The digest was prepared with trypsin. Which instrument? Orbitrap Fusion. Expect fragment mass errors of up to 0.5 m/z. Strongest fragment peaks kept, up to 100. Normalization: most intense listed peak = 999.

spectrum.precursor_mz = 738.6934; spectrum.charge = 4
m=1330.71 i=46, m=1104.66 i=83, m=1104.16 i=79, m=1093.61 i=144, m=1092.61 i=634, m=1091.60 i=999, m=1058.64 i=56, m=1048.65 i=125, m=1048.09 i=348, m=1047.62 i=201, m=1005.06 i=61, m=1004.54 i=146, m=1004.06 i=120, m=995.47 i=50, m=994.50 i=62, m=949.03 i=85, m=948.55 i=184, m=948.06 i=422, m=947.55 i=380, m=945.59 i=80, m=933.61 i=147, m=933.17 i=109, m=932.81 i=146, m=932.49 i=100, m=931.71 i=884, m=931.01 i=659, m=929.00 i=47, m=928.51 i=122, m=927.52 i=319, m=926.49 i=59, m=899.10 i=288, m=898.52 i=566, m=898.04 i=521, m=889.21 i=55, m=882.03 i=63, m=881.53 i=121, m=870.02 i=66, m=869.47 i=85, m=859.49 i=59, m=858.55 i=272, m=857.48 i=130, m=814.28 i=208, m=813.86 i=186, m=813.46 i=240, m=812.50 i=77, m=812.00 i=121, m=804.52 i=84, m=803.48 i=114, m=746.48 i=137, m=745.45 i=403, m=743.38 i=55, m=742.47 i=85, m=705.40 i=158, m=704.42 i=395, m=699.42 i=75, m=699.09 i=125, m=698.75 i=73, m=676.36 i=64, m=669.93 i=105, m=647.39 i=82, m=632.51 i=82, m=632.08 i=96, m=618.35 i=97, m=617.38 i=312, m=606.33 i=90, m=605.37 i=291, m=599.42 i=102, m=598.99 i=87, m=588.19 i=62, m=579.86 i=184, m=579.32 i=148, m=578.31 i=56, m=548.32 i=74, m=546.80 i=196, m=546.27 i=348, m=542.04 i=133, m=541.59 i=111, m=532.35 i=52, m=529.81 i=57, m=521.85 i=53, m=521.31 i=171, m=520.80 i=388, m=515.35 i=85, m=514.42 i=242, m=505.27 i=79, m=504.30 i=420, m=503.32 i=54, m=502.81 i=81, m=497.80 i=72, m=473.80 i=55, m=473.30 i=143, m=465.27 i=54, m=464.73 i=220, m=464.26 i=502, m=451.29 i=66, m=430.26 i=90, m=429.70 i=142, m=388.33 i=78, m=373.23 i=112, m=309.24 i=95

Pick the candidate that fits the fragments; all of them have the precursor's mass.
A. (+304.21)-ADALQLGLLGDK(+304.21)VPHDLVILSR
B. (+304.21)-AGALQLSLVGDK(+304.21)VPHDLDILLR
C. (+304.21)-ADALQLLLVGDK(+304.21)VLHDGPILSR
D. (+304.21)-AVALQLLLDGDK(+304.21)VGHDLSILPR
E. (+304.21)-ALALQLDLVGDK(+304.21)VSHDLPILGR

Option: B; peptide: (+304.21)-AGALQLSLVGDK(+304.21)VPHDLDILLR. The number of matched b and y ions is 4 for A, 34 for B, 4 for C, 7 for D and 4 for E.

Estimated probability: 99%
Peak assignments:
514.42 → y4
742.47 → y6
857.48 → y7
994.50 → y8
497.80 → y8(2+)
1091.60 → y9
546.27 → y9(2+)
812.00 → y11(2+)
869.47 → y12(2+)
898.04 → y13(2+)
947.55 → y14(2+)
1004.06 → y15(2+)
1047.62 → y16(2+)
1104.16 → y17(2+)
504.30 → b3
617.38 → b4
745.45 → b5
858.55 → b6
945.59 → b7
1058.64 → b8
881.53 → b12(2+)
931.01 → b13(2+)
599.42 → b4-H2O
927.52 → b7-H2O
699.09 → y16(3+) or b15(3+)
505.27 → b3 M+1
515.35 → y4 M+1
618.35 → b4 M+1
746.48 → b5 M+1
859.49 → b6 M+1
1092.61 → y9 M+1